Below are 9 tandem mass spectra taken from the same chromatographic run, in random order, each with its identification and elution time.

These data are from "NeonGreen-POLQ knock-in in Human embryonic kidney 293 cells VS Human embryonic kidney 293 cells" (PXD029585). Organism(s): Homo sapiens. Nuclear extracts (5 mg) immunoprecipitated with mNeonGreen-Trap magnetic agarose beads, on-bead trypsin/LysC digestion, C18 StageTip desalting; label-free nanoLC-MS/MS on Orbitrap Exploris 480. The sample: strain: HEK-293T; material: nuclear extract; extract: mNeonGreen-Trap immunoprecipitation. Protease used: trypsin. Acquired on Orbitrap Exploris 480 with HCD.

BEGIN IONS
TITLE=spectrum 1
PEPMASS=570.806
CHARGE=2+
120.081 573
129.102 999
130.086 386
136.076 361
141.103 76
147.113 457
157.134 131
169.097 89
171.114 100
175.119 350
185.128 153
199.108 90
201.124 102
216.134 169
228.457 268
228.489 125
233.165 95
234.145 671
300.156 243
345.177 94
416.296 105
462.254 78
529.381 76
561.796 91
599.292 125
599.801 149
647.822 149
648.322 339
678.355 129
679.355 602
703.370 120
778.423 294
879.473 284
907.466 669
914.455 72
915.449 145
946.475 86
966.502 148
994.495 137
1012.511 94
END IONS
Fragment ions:
mz,ion
147.11,y1
234.15,y2
462.25,y4
679.36,b5
778.42,b6
907.47,b7
994.50,b8
129.10,y1-H2O
130.09,y1-NH3
216.13,y2-H2O
345.18,y3-H2O
233.17,a2
879.47,a7
966.50,a8
561.80,prec-H2O^2
120.08,Imm-F
Peptide call: LFRFDVESK
How sure: 0.99
Elution time: 49.1 minutes

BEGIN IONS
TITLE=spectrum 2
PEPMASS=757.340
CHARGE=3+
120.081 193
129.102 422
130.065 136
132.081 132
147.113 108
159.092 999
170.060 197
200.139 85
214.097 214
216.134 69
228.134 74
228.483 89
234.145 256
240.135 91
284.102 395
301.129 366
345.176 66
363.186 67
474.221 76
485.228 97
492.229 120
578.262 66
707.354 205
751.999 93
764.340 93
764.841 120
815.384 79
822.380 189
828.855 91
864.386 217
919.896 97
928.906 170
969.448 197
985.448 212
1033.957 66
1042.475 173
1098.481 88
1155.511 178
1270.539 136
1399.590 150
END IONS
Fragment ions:
mz,ion
147.11,y1
234.15,y2
363.19,y3
492.23,y4
707.35,y6
822.38,y7
969.45,y8
485.23,y8^2
1098.48,y9
1155.51,y10
578.26,y10^2
1270.54,y11
1399.59,y12
764.34,y13^2
828.86,y14^2
864.39,y15^2
928.91,y16^2
985.45,y17^2
1042.48,y18^2
301.13,b2
129.10,y1-H2O
216.13,y2-H2O
345.18,y3-H2O
474.22,y4-H2O
919.90,y16-H2O^2
1033.96,y18-NH3^2
284.10,b2-NH3
200.14,int. NL-CO
228.13,int. NL
120.08,Imm-F
159.09,Imm-W
764.84,y13^2 iso1
Peptide call: WNLEAEKEDGEFDSKEESK
How sure: 0.99
Elution time: 43.3 minutes

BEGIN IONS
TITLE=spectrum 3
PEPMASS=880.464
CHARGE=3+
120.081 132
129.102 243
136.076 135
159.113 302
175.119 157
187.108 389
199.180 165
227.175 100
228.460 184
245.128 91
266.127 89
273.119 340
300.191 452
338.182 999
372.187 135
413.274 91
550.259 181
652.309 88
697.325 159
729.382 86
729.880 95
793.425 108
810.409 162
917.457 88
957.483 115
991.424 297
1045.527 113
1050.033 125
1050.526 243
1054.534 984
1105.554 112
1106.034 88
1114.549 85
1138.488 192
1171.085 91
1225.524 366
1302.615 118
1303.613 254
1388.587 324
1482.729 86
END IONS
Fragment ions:
mz,ion
175.12,y1
338.18,y2
550.26,y4
697.33,y5
810.41,y6
957.48,y7
1054.53,y8
1482.73,y12
917.46,y15^2
1050.03,y17^2
187.11,b2
300.19,b3
413.27,b4
729.38,b13^2
793.43,b14^2
1105.55,y18-NH3^2
159.11,a2
199.18,int. LL-CO
227.18,int. LL
245.13,int. PF
266.13,int. QH
372.19,int. NEK
120.08,Imm-F
136.08,Imm-Y
729.88,b13^2 iso1
1050.53,y17^2 iso1
Peptide call: SVLLQHQLTHGNEKPFLFPDYR
How sure: 0.99
Elution time: 58.1 minutes

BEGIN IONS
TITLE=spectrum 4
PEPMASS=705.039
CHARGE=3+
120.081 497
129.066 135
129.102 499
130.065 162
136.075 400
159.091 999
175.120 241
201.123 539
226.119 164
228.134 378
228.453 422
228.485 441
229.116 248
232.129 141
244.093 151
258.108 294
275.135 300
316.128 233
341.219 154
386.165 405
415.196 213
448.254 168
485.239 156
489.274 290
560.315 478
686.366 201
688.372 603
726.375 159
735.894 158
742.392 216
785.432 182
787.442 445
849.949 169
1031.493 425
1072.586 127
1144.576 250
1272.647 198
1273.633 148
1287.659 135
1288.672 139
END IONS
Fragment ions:
mz,ion
175.12,y1
742.39,y6
1031.49,y9
1144.58,y10
686.37,y12^2
735.89,y13^2
785.43,y14^2
849.95,y15^2
229.12,b2
415.20,b3
1272.65,b11
201.12,a2
341.22,int. VQI
159.09,Imm-W
Peptide call: DLWEVVVQICSVSSQHKR
How sure: 0.90
Elution time: 96.2 minutes

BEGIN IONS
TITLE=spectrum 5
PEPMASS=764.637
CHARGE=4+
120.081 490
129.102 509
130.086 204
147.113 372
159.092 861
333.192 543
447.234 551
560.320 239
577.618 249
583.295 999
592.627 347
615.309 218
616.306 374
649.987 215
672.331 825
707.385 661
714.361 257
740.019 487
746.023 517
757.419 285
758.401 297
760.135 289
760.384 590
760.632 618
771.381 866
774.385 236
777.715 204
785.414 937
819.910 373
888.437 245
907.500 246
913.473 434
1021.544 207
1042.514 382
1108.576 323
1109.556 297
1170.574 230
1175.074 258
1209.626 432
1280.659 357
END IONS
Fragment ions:
mz,ion
147.11,y1
333.19,y2
447.23,y3
560.32,y4
707.39,y5
907.50,y7
1021.54,y8
1108.58,y9
1209.63,y10
1280.66,y11
615.31,b5
672.33,b6
785.41,b7
913.47,b8
1042.51,b9
1170.57,b10
714.36,b12^2
771.38,b13^2
819.91,b14^2
888.44,b15^2
592.63,b15^3
616.31,b16^3
649.99,b17^3
746.02,b20^3
1175.07,b21^2
129.10,y1-H2O
130.09,y1-NH3
757.42,a7
760.14,prec-H2O^4
760.38,prec-NH3^4
120.08,Imm-F
159.09,Imm-W
760.63,prec-NH3^4 iso1
Peptide call: LRESEGLQEQKENPHATSNSIFINWK
How sure: 0.99
Elution time: 49.1 minutes

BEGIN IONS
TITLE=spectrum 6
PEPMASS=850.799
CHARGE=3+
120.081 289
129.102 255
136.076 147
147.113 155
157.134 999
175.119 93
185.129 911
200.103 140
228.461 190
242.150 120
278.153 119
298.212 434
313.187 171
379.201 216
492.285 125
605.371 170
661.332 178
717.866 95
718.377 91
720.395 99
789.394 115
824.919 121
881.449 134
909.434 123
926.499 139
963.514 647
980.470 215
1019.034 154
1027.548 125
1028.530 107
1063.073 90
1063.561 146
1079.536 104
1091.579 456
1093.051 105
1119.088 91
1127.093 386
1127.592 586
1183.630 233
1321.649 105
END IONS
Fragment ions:
mz,ion
147.11,y1
278.15,y2
379.20,y3
492.29,y4
605.37,y5
720.40,y6
963.51,y16^2
1027.55,y17^2
1091.58,y19^2
1127.09,y20^2
1183.63,y21^2
185.13,b2
298.21,b3
129.10,y1-H2O
1019.03,y17-NH3^2
157.13,a2
200.10,int. AQ
242.15,int. LAG
313.19,int. LAGA
1127.59,y20^2 iso1
Peptide call: AILAGAQPIEEMRHTIVDILTMK
How sure: 0.99
Elution time: 94.8 minutes

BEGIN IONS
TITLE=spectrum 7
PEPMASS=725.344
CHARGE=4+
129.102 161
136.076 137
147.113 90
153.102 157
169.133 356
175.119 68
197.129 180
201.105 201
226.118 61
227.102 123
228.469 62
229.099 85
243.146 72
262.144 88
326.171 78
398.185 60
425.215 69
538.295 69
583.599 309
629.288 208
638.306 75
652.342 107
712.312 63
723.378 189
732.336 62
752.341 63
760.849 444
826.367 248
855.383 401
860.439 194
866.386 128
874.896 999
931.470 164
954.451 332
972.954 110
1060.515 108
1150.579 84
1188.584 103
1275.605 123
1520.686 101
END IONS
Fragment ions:
mz,ion
175.12,y1
425.22,y3
538.30,y4
652.34,y5
723.38,y6
860.44,y7
931.47,y8
1060.52,y9
1188.58,y10
1275.61,y11
638.31,y11^2
732.34,y13^2
1520.69,y14
760.85,y14^2
826.37,y15^2
874.90,y16^2
583.60,y16^3
972.95,y18^2
243.15,b2
629.29,b6
855.38,b8
954.45,b9
1150.58,b11
752.34,y14-NH3^2
866.39,y16-NH3^2
226.12,b2-NH3
169.13,int. VP-CO
197.13,int. VP
201.11,int. PM-CO
227.10,int. PE
229.10,int. PM
326.17,int. PEV
136.08,Imm-Y
Peptide call: NKSPSDPEVPVPMGGMSQEAHANLYSR
How sure: 0.99
Elution time: 53.7 minutes

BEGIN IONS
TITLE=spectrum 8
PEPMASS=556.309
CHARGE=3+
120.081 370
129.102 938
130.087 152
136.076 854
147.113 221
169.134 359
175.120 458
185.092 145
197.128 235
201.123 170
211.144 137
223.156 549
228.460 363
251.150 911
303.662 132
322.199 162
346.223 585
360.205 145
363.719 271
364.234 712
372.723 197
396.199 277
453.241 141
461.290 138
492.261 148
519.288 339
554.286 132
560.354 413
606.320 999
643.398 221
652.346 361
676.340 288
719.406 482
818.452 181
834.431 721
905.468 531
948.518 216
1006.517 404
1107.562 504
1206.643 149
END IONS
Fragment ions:
mz,ion
175.12,y1
519.29,y4
606.32,y5
303.66,y5^2
719.41,y6
360.21,y6^2
834.43,y7
905.47,y8
453.24,y8^2
1006.52,y9
1107.56,y10
554.29,y10^2
1206.64,y11
652.35,y12^2
251.15,b2
364.23,b3
461.29,b4
560.35,b5
948.52,b9
346.22,b3-H2O
643.40,b6-H2O
322.20,b6-H2O^2
372.72,b7-H2O^2
223.16,a2
169.13,int. PV-CO
197.13,int. PV
201.12,int. VT
211.14,int. LP
Peptide call: HLLPVTTADLSSKER
How sure: 0.99
Elution time: 42.8 minutes

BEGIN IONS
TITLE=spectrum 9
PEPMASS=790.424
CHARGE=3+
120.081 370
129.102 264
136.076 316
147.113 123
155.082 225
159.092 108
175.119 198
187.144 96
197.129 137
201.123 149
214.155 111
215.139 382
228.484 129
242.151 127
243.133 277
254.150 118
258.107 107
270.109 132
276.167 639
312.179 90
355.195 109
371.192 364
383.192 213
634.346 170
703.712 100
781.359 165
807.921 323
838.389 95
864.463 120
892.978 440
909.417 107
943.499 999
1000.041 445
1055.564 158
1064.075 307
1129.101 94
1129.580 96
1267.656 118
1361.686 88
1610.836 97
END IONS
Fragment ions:
mz,ion
175.12,y1
276.17,y2
781.36,y6
909.42,y7
1361.69,y11
807.92,y13^2
864.46,y14^2
892.98,y15^2
943.50,y16^2
1000.04,y17^2
1064.08,y18^2
243.13,b2
371.19,b3
1055.56,y18-NH3^2
215.14,a2
214.16,int. QI-CO
242.15,int. QI
258.11,int. EQ
120.08,Imm-F
159.09,Imm-W
Peptide call: LEQITGLPRPEIIQWFGDTR
How sure: 0.99
Elution time: 85.8 minutes